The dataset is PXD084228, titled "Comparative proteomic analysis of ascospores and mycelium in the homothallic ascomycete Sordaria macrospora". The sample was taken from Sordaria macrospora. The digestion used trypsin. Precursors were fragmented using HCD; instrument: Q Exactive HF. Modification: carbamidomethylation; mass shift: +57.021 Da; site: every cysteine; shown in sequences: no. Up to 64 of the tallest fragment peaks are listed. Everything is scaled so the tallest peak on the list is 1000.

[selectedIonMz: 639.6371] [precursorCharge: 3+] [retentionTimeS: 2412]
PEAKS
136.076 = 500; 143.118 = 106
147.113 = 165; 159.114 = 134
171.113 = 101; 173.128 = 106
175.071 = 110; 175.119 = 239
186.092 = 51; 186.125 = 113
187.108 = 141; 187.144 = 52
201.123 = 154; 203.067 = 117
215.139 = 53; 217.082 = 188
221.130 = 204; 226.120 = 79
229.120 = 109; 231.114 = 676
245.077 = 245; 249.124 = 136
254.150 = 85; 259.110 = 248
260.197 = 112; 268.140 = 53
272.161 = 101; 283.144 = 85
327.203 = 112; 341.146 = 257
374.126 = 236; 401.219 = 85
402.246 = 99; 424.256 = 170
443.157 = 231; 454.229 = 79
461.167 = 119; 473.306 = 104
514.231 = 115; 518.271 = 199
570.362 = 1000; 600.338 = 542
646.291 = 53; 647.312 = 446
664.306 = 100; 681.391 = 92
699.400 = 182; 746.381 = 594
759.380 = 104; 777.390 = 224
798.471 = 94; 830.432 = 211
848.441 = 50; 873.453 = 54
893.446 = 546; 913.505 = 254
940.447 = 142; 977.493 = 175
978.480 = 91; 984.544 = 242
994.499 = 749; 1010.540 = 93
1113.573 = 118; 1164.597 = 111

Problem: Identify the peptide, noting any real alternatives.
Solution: (-17.03)-QFDSVDEEADVEPPTKK
Est. probability: 90%

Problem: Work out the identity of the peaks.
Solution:
147.113: y1
231.114: a2
259.110: b2
327.203: PTK internal
424.256: PPTK internal
443.157: b4-H2O
461.167: b4
473.306: y4
570.362: y5
681.391: y6-H2O
699.400: y6
798.471: y7
913.505: y8
984.544: y9
1113.573: y10

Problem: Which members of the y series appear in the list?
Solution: y1, y4, y5, y6, y7, y8, y9 and y10.